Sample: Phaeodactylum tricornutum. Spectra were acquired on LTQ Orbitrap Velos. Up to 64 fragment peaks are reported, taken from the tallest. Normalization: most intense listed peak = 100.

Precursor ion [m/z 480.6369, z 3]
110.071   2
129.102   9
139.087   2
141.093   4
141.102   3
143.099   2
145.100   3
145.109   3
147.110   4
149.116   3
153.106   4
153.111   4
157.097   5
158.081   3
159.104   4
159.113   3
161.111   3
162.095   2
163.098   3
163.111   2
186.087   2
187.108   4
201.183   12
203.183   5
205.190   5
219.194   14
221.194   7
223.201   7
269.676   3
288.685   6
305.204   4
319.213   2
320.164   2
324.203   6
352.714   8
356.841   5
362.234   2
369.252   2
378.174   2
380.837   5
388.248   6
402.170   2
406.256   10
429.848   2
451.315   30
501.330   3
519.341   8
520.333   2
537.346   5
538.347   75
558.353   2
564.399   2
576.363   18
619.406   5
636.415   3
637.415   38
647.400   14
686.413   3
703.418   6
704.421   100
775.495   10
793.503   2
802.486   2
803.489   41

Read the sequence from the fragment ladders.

Precursor m/z 480.6369 at 3+ works out to 1438.889 Da neutral mass.

Start at 19.018 (water plus a proton) and follow the y series from the C-terminus:
y1 451.315: +432.297 = K(+304.21)
y2 538.347: +87.032 = S
y3 637.415: +99.068 = V
y 793.503: +156.088 = a mass that would fit R, or G + V
Remaining mass between the last y ion and MH+: 646.39 = a mass that would fit R + W, after taking off the terminal +304.21

b ladder, read from the N-terminal end, beginning with a proton (1.007):
b1 406.256: +405.249 = T with the terminal +304.21
b2 519.341: +113.085 = L/I
b3 576.363: +57.022 = G
b4 647.400: +71.037 = A
b5 704.421: +57.021 = G
b6 803.489: +99.068 = V
Mass difference, last b ion to MH+ minus H2O: 618.40 = a mass that would fit K(+304.21) + W

For the matched peptide, [+304.2054]-TIGAGVVSK[+304.2054], the calculated mass is 1438.897 Da. Note that the steps do not separate L from I.

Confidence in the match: secure, 99%
Peak annotations: 704.42 -> b5 | 538.35 -> y2 | 803.49 -> b6 | 637.42 -> y3 | 451.32 -> y1 | 576.36 -> b3 | 647.40 -> b4 | 406.26 -> b1 | 775.50 -> y5-H2O | 129.10 -> GV-CO internal | 519.34 -> b2 | 388.25 -> y5-H2O^2+ | 157.10 -> GV internal | 619.41 -> y3-H2O | 187.11 -> VS internal | 159.11 -> VS-CO internal | 501.33 -> b2-H2O | 269.68 -> y2^2+ | 686.41 -> b5-H2O | 186.09 -> GAG internal | 319.21 -> y3^2+ | 793.50 -> y5 | 520.33 -> y2-H2O | 558.35 -> b3-H2O